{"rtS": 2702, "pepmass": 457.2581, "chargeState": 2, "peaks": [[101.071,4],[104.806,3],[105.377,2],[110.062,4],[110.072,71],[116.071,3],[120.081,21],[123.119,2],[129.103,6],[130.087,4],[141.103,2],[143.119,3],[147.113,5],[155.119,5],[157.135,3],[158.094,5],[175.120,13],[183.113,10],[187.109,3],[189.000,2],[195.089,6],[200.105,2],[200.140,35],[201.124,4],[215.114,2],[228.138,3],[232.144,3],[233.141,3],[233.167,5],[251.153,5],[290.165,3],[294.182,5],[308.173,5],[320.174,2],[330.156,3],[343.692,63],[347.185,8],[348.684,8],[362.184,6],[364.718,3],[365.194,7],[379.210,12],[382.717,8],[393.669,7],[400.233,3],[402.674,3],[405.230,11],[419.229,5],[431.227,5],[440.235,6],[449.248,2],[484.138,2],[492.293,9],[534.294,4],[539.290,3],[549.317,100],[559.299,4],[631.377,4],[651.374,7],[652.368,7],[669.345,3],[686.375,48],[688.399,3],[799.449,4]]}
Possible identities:
#1 NLHGIFGR	moderate, 80%
#2 NLHGLFGR	very weak, 15%
The I/L forms fit the peaks equally well.
Precursor neutral mass: 912.502 Da
Explained peaks for the first candidate:
y5: 549.32
immonium H: 110.07
y6++: 343.69
y6: 686.38
a2: 200.14
immonium F: 120.08
y1: 175.12
y3: 379.21
y4: 492.29
b3-H2O: 347.19
b3: 365.19
y3-NH3: 362.18
int. HG: 195.09
y1-NH3: 158.09
int. LHG: 308.17
int. LH: 251.15
y7: 799.45
y7++: 400.23
y6-NH3: 669.35
b2: 228.14
y2: 232.14
y2-NH3: 215.11

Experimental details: The specimen is from Saccharomyces cerevisiae. Recorded for this sample: material: mitochondria; genotype: wild type; method: Orbitrap Exploris 480, DDA positive mode. The protease used was trypsin. Peptides were fragmented with HCD.